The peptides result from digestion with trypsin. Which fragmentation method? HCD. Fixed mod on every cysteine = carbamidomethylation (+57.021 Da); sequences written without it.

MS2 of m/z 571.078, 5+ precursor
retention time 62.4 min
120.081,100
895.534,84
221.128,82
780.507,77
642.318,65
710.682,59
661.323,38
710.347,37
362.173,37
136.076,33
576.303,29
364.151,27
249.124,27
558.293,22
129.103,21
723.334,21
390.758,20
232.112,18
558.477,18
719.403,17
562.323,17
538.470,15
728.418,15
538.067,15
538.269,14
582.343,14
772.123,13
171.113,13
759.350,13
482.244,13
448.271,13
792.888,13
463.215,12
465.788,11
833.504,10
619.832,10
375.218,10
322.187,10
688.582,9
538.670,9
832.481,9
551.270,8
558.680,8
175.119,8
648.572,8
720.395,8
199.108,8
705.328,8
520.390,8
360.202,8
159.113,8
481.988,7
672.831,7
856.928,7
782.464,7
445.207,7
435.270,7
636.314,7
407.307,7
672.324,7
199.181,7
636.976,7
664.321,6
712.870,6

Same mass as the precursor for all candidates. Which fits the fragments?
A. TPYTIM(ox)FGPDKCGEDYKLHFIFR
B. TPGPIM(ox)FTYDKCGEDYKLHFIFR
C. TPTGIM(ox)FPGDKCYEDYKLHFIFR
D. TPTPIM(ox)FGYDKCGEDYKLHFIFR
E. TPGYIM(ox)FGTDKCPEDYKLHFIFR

(A)
Looking at matched b and y ions, we get 22 for A, 15 for B, 12 for C, 15 for D and 11 for E.

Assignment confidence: secure
Assignments: 175.119 = y1, 322.187 = y2, 435.270 = y3, 582.343 = y4, 719.403 = y5, 360.202 = y5²⁺, 832.481 = y6, 562.323 = y8²⁺, 375.218 = y8³⁺, 619.832 = y9²⁺, 712.870 = y11²⁺, 792.888 = y12²⁺, 856.928 = y13²⁺, 642.318 = y15³⁺, 661.323 = y16³⁺, 710.347 = y17³⁺, 759.350 = y18³⁺, 199.108 = b2, 362.173 = b3, 463.215 = b4, 576.303 = b5, 723.334 = b6, 445.207 = b4-H2O, 558.293 = b5-H2O, 705.328 = b6-H2O, 171.113 = a2, 120.081 = imm F, 136.076 = imm Y, 710.682 = y17³⁺ iso1